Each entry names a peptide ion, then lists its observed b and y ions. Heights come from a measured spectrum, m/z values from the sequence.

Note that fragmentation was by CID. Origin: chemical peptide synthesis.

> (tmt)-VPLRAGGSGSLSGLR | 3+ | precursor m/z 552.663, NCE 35
(175.12;8.00) y1
(329.24;31.01) b1
(345.22;4.00) y3
(348.24;12.00) b4++
(383.76;2.00) b5++
(412.27;1.00) b6++
(426.29;3.00) b2
(432.26;14.00) y4
(440.78;2.00) b7++
(484.30;3.00) b8++
(512.81;3.00) b9++
(539.38;14.00) b3
(545.34;4.00) y5
(556.32;12.00) b10++
(559.31;2.00) y12++
(612.87;14.00) b11++
(615.85;1.00) y13++
(632.37;7.00) y6
(656.38;16.00) b12++
(664.38;100.00) y14++
(684.89;47.00) b13++
(689.39;14.00) y7
(741.44;42.99) b14++
(776.43;6.00) y8
(833.45;6.00) y9
(890.47;10.00) y10
(961.51;14.00) y11
(1368.78;1.00) b13

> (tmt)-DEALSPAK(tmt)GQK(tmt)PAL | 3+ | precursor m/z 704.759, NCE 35
(300.19;2.86) y3
(345.20;51.43) b1
(474.24;40.00) b2
(545.28;37.14) b3
(600.40;25.71) y7++
(635.92;60.00) y8++
(657.45;31.43) y4
(658.36;54.29) b4
(664.38;22.86) b9++
(684.44;100.00) y9++
(727.96;45.71) y10++
(728.41;65.71) b10++
(745.39;51.43) b5
(784.50;25.71) y11++
(785.51;11.43) y5
(820.02;94.29) y12++
(842.45;48.57) b6
(884.54;77.14) y13++
(907.04;22.86) b11++
(913.48;20.00) b7
(955.57;5.71) b12++
(1199.79;5.71) y7
(1270.82;5.71) y8
(1367.88;5.71) y9
(1455.82;2.86) b10

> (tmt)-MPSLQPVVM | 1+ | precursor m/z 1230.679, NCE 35
(361.21;5.00) b1
(445.25;3.00) y4
(545.30;7.00) b3
(573.31;1.00) y5
(658.38;18.99) b4
(786.44;100.00) b5
(870.48;21.00) y8
(883.49;4.00) b6
(982.56;33.01) b7
(1081.63;75.00) b8

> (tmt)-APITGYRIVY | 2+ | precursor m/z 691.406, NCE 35
(301.21;35.01) b1
(398.26;1.00) b2
(494.79;47.00) b7++
(511.34;11.00) b3
(541.31;1.00) y9++
(550.33;8.00) y4
(551.33;18.01) b8++
(600.87;27.00) b9++
(612.39;10.00) b4
(669.41;27.00) b5
(713.40;2.00) y5
(770.42;7.00) y6
(832.48;6.00) b6
(871.47;11.00) y7
(984.55;3.00) y8
(1081.60;100.00) y9

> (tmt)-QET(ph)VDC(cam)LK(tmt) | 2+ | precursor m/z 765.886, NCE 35
(358.23;12.00) b1
(376.28;21.00) y1
(487.27;23.00) b2
(489.36;9.00) y2
(649.39;100.00) y3
(668.29;6.00) b3
(767.35;1.00) b4
(863.49;75.98) y5
(882.38;40.99) b5
(1042.41;3.00) b6
(1044.50;6.00) y6
(1155.50;11.00) b7
(1173.54;3.00) y7

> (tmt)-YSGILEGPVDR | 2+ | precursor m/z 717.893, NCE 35
(290.15;1.00) y2
(393.23;13.00) b1
(480.27;10.00) b2
(486.27;4.00) y4
(537.29;16.00) b3
(543.29;100.00) y5
(650.37;32.01) b4
(672.33;7.00) y6
(763.46;35.01) b5
(785.42;13.00) y7
(892.50;98.00) b6
(898.50;4.00) y8
(949.52;18.99) b7
(955.52;14.00) y9
(1042.55;29.00) y10
(1145.64;6.00) b9
(1260.67;37.01) b10

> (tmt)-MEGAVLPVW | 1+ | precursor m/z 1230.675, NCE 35
(361.21;1.00) b1
(490.25;6.00) b2
(547.27;7.00) b3
(618.31;26.00) b4
(717.38;58.01) b5
(830.46;100.00) b6
(927.52;5.00) b7
(1026.59;28.00) b8

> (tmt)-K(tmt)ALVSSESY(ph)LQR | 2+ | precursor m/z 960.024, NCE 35
(303.18;2.00) y2
(416.26;6.00) y3
(574.75;3.00) y9++
(587.43;64.99) b1
(630.88;12.00) b8++
(631.29;4.00) y10++
(658.47;35.01) b2
(659.29;10.00) y4
(666.81;11.00) y11++
(746.32;54.98) y5
(752.40;7.00) b9++
(771.55;54.98) b3
(808.94;7.00) b10++
(870.62;100.00) b4
(872.97;34.01) b11++
(875.37;5.00) y6
(962.40;1.00) y7
(1044.68;12.00) b6
(1049.43;66.02) y8
(1148.50;31.01) y9
(1173.72;46.00) b7
(1260.76;8.00) b8
(1261.58;25.00) y10
(1332.62;52.98) y11
(1503.79;5.00) b9
(1616.87;5.00) b10
(1744.93;23.00) b11

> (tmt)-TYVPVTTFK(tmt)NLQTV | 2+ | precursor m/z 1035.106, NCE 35
(331.22;8.00) b1
(494.28;36.01) b2
(593.35;70.02) b3
(690.40;3.00) b4
(738.93;2.00) y11++
(748.45;8.00) b9++
(788.47;8.00) y12++
(789.47;12.00) b5
(805.47;14.00) b10++
(862.01;30.00) b11++
(870.00;2.00) y13++
(890.52;2.00) b6
(926.04;47.00) b12++
(931.58;6.00) y6
(976.57;28.00) b13++
(991.57;4.00) b7
(1078.65;5.00) y7
(1138.63;2.00) b8
(1179.69;5.00) y8
(1280.74;14.00) y9
(1476.86;100.00) y11
(1495.89;2.00) b9
(1575.93;8.00) y12
(1738.99;5.00) y13

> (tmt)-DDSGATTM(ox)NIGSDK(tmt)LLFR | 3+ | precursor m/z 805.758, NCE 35
(453.31;100.00) y5++
(460.22;39.99) b2
(769.93;20.00) y11++
(978.52;39.99) y16++
(1121.08;20.00) b17++
(1164.69;20.00) y8

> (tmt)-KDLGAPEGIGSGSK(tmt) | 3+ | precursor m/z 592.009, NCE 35
(357.72;2.47) b5++
(358.27;1.23) b1
(376.28;27.15) y1
(389.24;2.47) y6++
(417.75;3.70) y7++
(463.31;23.46) y2
(470.77;3.70) b7++
(473.29;1.23) b2
(499.28;11.11) b8++
(520.33;30.86) y3
(530.80;51.86) y9++
(555.82;100.00) b9++
(566.31;9.88) y10++
(584.33;24.69) b10++
(607.36;16.05) y4
(627.85;54.30) b11++
(643.40;2.47) b4
(651.37;1.23) y12++
(656.36;20.98) b12++
(664.38;38.28) y5
(699.87;46.92) b13++
(708.88;2.47) y13++
(714.43;28.39) b5
(777.47;2.47) y6
(834.49;2.47) y7
(940.53;2.47) b7
(997.55;2.47) b8